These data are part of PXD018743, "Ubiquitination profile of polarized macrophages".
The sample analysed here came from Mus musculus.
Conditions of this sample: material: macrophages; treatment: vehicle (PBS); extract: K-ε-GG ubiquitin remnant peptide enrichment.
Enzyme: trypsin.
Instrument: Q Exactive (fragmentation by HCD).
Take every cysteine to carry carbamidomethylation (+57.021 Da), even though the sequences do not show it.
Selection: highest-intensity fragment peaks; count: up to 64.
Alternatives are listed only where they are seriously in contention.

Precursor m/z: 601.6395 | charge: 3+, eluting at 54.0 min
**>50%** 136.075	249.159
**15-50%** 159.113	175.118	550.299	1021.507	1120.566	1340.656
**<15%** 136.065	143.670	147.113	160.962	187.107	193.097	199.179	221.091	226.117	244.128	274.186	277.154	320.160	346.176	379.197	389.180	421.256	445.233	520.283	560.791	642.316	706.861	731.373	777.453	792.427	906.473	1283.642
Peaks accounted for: immonium Y (136.075), int(SV-CO) (159.113), y1+ (175.118), int(SV) (187.107), int(GY-CO) (193.097), int(GY) (221.091), int(SVG-H2O) (226.117), int(SVG) (244.128), a2+ (249.159), y2+ (274.186), b2+ (277.154), int(VGY) (320.160), b3-H2O+ (346.176), y3+ (421.256), y6-NH3++ (445.233), b5+ (520.283), y4+ (550.299), y8++ (560.791), y9++ (642.316), y5+ (792.427), y6+ (906.473), y7+ (1021.507), y8+ (1120.566), y9+ (1283.642), y10+ (1340.656)
Possible identities:
1. YISVGYVDNK(+114.04)EFVR	99%
Mods: a diglycine remnant of ubiquitin on K10 | Intensity explained: 91% | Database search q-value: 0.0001 | Order not shown by the fragments: Y1-I2, S3-V4